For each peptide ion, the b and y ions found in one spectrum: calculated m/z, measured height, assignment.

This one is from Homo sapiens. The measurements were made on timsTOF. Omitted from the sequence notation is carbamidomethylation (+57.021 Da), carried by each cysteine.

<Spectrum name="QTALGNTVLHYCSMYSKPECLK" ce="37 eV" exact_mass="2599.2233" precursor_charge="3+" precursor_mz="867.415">
<mass_to_charge>230.114 301.151 414.235 420.228 471.256 646.323 686.347 774.418 783.344 870.398 908.415 1008.473 1065.495 1094.005 1150.547 1186.066</mass_to_charge>
<height>999 555 250 458 270 472 770 381 791 444 597 298 284 229 444 430</height>
<ann>"b_2" "b_3" "b_4" "y_3" "b_5" "y_5" "b_7" "y_6" "y_12^2" "b_15^2" "y_14^2" "y_16^2" "y_17^2" "y_18^2" "y_19^2" "y_20^2"</ann>
</Spectrum>

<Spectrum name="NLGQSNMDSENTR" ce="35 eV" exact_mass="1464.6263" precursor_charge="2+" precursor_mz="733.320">
<mass_to_charge>228.134 285.156 390.210 413.214 500.246 519.252 606.284 614.289 721.311 745.330 852.352 860.357 966.395 1053.427 1181.485 1238.507 1291.522</mass_to_charge>
<height>405 355 509 533 355 392 441 331 411 165 539 215 294 999 693 545 405</height>
<ann>"b_2" "b_3" "y_3" "b_4" "b_5" "y_4" "y_5" "b_6" "y_6" "b_7" "y_7" "b_8" "y_8" "y_9" "y_10" "y_11" "b_12"</ann>
</Spectrum>

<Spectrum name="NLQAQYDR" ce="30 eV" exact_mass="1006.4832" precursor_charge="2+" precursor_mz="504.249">
<mass_to_charge>228.134 290.146 356.193 453.209 581.268 652.305 718.352 780.363 893.448</mass_to_charge>
<height>285 250 365 254 355 999 190 463 143</height>
<ann>"b_2" "y_2" "b_3" "y_3" "y_4" "y_5" "b_6" "y_6" "y_7"</ann>
</Spectrum>

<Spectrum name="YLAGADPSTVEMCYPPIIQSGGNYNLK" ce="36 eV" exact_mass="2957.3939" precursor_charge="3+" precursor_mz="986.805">
<mass_to_charge>260.197 277.155 348.192 374.240 405.213 476.250 547.285 591.277 651.346 652.354 700.880 708.367 765.389 775.362 782.412 852.421 862.427 876.410 927.948 975.478 980.480 992.469 1093.564 1104.521 1184.569 1206.648 1235.561 1242.083 1277.601 1303.700 1395.592 1400.753 1558.655 1563.817</mass_to_charge>
<height>213 276 207 207 225 231 183 141 213 138 999 165 372 195 174 243 333 165 249 207 198 105 345 195 132 87 216 237 141 168 186 267 189 180</height>
<ann>"y_2" "b_2" "b_3" "y_3" "b_4" "b_5" "y_10^2" "b_6" "y_5" "y_12^2" "y_13^2" "y_6" "y_7" "b_8" "y_14^2" "y_8" "y_15^2" "b_9" "y_16^2" "b_10" "y_9" "y_17^2" "y_10" "b_11" "y_21^2" "y_11" "b_12" "y_22^2" "y_23^2" "y_12" "b_13" "y_13" "b_14" "y_14"</ann>
</Spectrum>

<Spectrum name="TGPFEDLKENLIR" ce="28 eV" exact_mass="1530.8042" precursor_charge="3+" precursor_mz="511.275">
<mass_to_charge>386.737 403.198 443.279 500.793 515.330 565.314 638.848 644.373 647.267 687.375 715.886 772.468 885.552 1000.579 1129.621 1276.690</mass_to_charge>
<height>192 360 165 999 253 303 265 289 209 592 360 234 109 86 144 92</height>
<ann>"y_6^2" "b_4" "y_7^2" "y_8^2" "y_4" "y_9^2" "y_10^2" "y_5" "b_6" "y_11^2" "y_12^2" "y_6" "y_7" "y_8" "y_9" "y_10"</ann>
</Spectrum>

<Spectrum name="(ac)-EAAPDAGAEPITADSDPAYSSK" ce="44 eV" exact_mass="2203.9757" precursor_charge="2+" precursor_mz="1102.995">
<mass_to_charge>321.177 484.240 526.214 597.251 652.330 725.310 854.353 854.389 969.416 1040.453 1064.490 1141.501 1236.574 1254.585 1351.601 1351.638 1480.680</mass_to_charge>
<height>551 999 316 830 264 485 279 389 411 382 500 566 705 463 463 786 316</height>
<ann>"y_3" "y_4" "b_5" "b_6" "y_6" "b_8" "b_9" "y_8" "y_9" "y_10" "b_11" "y_11" "b_13" "y_12" "b_14" "y_13" "y_14"</ann>
</Spectrum>

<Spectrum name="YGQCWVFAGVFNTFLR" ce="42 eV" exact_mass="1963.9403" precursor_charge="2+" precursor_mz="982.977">
<mass_to_charge>509.181 536.319 695.261 794.329 797.430 896.499 941.397 953.520 1012.435 1024.557 1069.456 1168.524 1171.626 1270.694 1456.774</mass_to_charge>
<height>567 491 550 550 474 643 330 999 542 339 525 262 745 381 483</height>
<ann>"b_4" "y_4" "b_5" "b_6" "y_6" "y_7" "b_7" "y_8" "b_8" "y_9" "b_9" "b_10" "y_10" "y_11" "y_12"</ann>
</Spectrum>

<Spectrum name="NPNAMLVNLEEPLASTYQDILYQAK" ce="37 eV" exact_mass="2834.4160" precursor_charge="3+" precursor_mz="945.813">
<mass_to_charge>218.150 326.146 346.208 397.183 489.766 509.272 528.224 571.298 621.822 622.356 641.308 665.338 700.856 735.440 740.376 805.925 850.467 854.419 870.446 934.967 967.503 978.525 991.509 1048.531 1096.546 1098.065 1141.589 1225.588 1242.636 1255.646 1329.668 1400.706 1435.725 1506.762 1593.794 1610.842</mass_to_charge>
<height>271 93 353 340 238 641 286 195 999 888 416 240 258 130 414 923 331 557 386 273 245 308 204 236 433 126 215 607 100 117 225 56 67 119 104 80</height>
<ann>"y_2" "b_3" "y_3" "b_4" "y_8^2" "y_4" "b_5" "y_9^2" "y_10^2" "y_5" "b_6" "y_11^2" "y_12^2" "y_6" "b_7" "y_14^2" "y_7" "b_8" "y_15^2" "y_16^2" "b_9" "y_8" "y_17^2" "y_18^2" "b_10" "y_19^2" "y_9" "b_11" "y_10" "y_22^2" "y_11" "y_12" "b_13" "b_14" "b_15" "y_14"</ann>
</Spectrum>

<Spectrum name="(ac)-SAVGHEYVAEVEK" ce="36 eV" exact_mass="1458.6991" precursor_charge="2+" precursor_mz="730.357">
<mass_to_charge>494.236 575.304 623.278 674.372 786.342 885.410 956.447 966.478 1085.490 1103.537 1160.558</mass_to_charge>
<height>999 218 519 229 502 424 285 519 385 536 346</height>
<ann>"b_5" "y_5" "b_6" "y_6" "b_7" "b_8" "b_9" "y_8" "b_10" "y_9" "y_10"</ann>
</Spectrum>

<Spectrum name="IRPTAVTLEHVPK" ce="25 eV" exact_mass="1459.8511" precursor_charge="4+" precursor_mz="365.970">
<mass_to_charge>468.293 480.293 539.330 609.336 638.398 722.420 739.446 823.467 922.536</mass_to_charge>
<height>302 596 621 781 520 999 353 294 638</height>
<ann>"b_4" "y_4" "b_5" "y_5" "b_6" "y_6" "b_7" "y_7" "y_8"</ann>
</Spectrum>

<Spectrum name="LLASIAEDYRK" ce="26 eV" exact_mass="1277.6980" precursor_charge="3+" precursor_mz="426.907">
<mass_to_charge>447.738 466.277 491.254 526.772 581.304 710.347 781.384 894.468 981.500</mass_to_charge>
<height>906 403 968 875 441 999 759 627 658</height>
<ann>"y_7^2" "y_3" "y_8^2" "y_9^2" "y_4" "y_5" "y_6" "y_7" "y_8"</ann>
</Spectrum>

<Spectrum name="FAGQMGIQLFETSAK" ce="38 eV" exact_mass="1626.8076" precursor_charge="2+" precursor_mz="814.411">
<mass_to_charge>218.150 219.113 276.134 305.182 404.193 406.230 535.233 535.272 592.255 682.341 705.339 795.425 833.397 923.483 946.482 1036.567 1093.550 1093.589 1222.593 1224.629 1323.640 1352.688 1409.709 1410.672 1480.746 1481.709</mass_to_charge>
<height>257 244 157 374 842 287 302 285 74 808 170 948 242 914 128 223 115 999 160 378 83 223 138 149 70 81</height>
<ann>"y_2" "b_2" "b_3" "y_3" "b_4" "y_4" "b_5" "y_5" "b_6" "y_6" "b_7" "y_7" "b_8" "y_8" "b_9" "y_9" "b_10" "y_10" "b_11" "y_11" "b_12" "y_12" "y_13" "b_13" "y_14" "b_14"</ann>
</Spectrum>

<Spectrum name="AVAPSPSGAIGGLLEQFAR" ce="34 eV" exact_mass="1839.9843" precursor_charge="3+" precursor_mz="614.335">
<mass_to_charge>393.224 426.235 521.283 610.320 650.326 667.341 708.386 738.378 763.410 800.428 851.462 876.494 933.515 965.505 990.537 1078.589 1103.621 1231.679 1318.711</mass_to_charge>
<height>294 305 191 343 313 374 522 263 999 297 122 160 347 507 225 183 214 320 217</height>
<ann>"y_3" "b_5" "y_4" "b_7" "y_5" "b_8" "y_14^2" "b_9" "y_6" "y_16^2" "b_10" "y_7" "y_8" "b_12" "y_9" "b_13" "y_10" "y_12" "y_13"</ann>
</Spectrum>

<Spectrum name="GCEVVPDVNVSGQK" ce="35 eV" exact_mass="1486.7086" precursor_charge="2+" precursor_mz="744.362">
<mass_to_charge>218.059 332.193 347.102 419.225 446.170 518.293 545.239 632.336 642.292 731.405 757.319 846.432 856.387 943.484 970.430 1042.553 1069.498 1141.621 1213.552 1270.664 1341.610</mass_to_charge>
<height>21 38 334 33 445 18 332 64 28 50 13 50 43 999 18 184 12 58 13 25 17</height>
<ann>"b_2" "y_3" "b_3" "y_4" "b_4" "y_5" "b_5" "y_6" "b_6" "y_7" "b_7" "y_8" "b_8" "y_9" "b_9" "y_10" "b_10" "y_11" "b_12" "y_12" "b_13"</ann>
</Spectrum>